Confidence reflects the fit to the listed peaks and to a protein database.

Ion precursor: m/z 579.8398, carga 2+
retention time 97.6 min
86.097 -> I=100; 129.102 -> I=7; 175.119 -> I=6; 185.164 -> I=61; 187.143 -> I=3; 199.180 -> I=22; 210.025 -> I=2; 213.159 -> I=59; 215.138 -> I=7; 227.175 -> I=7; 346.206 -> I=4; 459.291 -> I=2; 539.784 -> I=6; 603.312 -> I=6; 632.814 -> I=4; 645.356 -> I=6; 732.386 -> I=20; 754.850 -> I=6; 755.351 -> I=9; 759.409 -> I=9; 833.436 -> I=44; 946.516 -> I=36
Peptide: VLITSGELAQK, probability 99%
Mods: none | Molecular formula: C51H91N13O17 | Precursor mass error: -0.5 ppm | Backbone bonds with an ion: 6 of 10 | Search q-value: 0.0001 | Taxon: Pseudomonas putida | Precursor neutral mass: 1157.665 Da
Fragment matches: {"imm. L/I": 86.10, "a(2)": 185.16, "b(2)": 213.16, "y(8)": 833.44, "y(9)": 946.52, "int. LI-CO": 199.18, "y(7)": 732.39, "int. IT": 215.14, "y(1)-H2O": 129.10, "int. LI": 227.18, "y(6)": 645.36, "y(3)": 346.21, "int. IT-CO": 187.14, "y(4)": 459.29}

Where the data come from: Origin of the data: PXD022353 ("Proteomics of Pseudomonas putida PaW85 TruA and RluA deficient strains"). Species of origin: Pseudomonas putida KT2440. Proteins were subjected to digestion with trypsin. The peptides were measured on LTQ Orbitrap XL.